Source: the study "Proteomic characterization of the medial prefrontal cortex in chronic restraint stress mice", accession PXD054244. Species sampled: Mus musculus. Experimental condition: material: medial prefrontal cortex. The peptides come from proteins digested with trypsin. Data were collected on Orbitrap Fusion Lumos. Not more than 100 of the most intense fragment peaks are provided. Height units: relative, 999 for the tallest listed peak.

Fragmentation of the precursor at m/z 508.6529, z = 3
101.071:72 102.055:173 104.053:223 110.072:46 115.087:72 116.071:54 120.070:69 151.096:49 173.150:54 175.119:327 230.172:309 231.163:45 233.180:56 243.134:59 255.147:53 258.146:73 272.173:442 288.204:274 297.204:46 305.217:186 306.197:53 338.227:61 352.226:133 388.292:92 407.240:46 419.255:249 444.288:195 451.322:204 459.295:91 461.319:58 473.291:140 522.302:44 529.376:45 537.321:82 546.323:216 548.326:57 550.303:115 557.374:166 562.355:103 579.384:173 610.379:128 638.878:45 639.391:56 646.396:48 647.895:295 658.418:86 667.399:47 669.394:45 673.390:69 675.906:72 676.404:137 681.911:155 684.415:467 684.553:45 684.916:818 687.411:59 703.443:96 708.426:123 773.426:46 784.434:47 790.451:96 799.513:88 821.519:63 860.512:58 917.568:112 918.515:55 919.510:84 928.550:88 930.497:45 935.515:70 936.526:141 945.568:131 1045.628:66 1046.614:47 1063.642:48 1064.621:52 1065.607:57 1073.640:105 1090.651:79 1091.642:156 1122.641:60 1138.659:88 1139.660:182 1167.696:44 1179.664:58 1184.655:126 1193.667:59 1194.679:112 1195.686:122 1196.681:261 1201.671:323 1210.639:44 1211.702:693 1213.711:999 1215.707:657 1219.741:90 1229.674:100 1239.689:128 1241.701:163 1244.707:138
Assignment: (tmtpro)-RIELEQK(tmtpro)
Confidence: very likely
Lower-ranked matches: nothing close
Formula: C55[13C]14H120N14[15N]4O19 | Mass error: +2.7 ppm | Intensity explained: 17% | Bond coverage: 5 of 6 | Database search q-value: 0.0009
Annotated peaks: {"451.322": "y1 +K(tmtpro)", "579.384": "y2 +Q", "708.426": "y3 +E", "821.519": "y4 +L", "1063.642": "y6 +IE", "461.319": "b1 +(tmtpro)-R", "231.163": "b1^2+", "703.443": "b3 +IE", "352.226": "b3^2+", "945.568": "b5 +LE", "473.291": "b5^2+", "1073.640": "b6 +Q", "537.321": "b6^2+", "562.355": "y2-NH3", "1045.628": "y6-H2O", "1046.614": "y6-NH3", "557.374": "b2-NH3", "799.513": "b4-NH3", "928.550": "b5-NH3", "101.071": "immonium Q", "102.055": "immonium E", "305.217": "cleaved tag"}